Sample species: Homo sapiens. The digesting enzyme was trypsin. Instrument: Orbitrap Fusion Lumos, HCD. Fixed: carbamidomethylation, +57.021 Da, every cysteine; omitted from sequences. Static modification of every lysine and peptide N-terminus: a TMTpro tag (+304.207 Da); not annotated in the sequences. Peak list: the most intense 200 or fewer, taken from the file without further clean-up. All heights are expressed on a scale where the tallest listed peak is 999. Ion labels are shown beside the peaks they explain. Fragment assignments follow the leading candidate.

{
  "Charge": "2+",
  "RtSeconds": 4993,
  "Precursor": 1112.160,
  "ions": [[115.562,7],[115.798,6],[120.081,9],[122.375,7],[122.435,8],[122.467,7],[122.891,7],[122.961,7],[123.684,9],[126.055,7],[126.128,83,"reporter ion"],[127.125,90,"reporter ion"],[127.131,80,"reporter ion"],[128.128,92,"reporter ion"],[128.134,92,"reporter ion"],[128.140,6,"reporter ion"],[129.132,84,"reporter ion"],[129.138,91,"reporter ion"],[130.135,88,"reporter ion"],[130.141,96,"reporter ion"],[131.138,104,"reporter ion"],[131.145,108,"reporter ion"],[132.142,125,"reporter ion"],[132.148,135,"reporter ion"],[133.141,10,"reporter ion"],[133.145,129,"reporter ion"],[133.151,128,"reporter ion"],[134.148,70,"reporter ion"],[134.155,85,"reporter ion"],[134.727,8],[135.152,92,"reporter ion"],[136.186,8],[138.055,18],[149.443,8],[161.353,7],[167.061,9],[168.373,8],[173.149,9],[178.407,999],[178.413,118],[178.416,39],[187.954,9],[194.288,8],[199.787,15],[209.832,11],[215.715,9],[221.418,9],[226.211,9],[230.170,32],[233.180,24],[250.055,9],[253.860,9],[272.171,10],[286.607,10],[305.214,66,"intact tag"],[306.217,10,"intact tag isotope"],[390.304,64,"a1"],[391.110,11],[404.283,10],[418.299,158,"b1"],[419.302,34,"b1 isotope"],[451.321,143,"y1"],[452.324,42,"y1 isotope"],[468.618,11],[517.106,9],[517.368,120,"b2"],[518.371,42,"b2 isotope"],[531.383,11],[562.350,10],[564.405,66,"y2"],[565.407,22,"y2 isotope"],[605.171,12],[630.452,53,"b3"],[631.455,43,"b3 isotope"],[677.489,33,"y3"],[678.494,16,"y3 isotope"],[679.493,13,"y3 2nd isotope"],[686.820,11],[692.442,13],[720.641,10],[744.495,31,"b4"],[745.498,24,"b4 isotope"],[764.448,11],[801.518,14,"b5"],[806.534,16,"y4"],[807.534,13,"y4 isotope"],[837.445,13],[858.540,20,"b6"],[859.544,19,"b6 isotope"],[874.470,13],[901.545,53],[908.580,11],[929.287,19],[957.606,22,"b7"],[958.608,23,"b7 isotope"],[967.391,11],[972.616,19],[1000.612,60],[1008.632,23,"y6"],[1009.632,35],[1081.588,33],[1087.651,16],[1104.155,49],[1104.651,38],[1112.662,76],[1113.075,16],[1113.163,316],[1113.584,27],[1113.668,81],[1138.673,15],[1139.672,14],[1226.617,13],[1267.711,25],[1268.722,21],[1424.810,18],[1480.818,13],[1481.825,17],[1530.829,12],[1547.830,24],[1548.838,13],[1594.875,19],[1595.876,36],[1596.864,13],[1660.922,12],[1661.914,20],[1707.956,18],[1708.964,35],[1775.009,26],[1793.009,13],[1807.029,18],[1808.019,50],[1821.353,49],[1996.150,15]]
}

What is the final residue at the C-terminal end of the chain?
Lysine [K].

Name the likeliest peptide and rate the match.
IVINGGVEETTELLK
Confidence: 99%